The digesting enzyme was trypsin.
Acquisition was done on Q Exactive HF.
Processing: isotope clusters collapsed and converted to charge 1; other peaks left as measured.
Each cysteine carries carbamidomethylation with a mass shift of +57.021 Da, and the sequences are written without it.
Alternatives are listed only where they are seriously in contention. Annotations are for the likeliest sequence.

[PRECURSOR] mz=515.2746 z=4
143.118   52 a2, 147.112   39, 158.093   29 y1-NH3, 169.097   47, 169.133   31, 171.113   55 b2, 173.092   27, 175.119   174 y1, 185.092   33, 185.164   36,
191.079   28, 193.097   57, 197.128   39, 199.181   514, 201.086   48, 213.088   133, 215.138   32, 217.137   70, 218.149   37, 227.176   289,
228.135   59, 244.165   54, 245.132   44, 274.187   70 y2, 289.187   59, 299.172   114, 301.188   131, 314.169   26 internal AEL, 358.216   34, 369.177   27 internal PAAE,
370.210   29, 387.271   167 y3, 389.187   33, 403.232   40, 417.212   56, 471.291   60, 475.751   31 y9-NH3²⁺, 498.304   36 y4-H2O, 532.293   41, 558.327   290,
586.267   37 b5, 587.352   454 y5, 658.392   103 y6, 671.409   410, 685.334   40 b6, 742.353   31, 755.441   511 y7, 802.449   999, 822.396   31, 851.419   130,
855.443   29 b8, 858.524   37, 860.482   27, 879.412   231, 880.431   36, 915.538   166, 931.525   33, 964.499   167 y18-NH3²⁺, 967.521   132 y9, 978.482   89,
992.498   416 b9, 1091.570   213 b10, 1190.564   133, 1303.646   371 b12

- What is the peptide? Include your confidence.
  1. IGYDHVLGHVPDPAAELVR, probability 99%

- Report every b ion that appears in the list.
  b2, b5, b6, b8, b9, b10 and b12.

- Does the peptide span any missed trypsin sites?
  No site was missed.

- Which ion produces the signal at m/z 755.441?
  Peak at m/z 755.441, assigned y7: the last 7 residues (PAAELVR), charge 1+.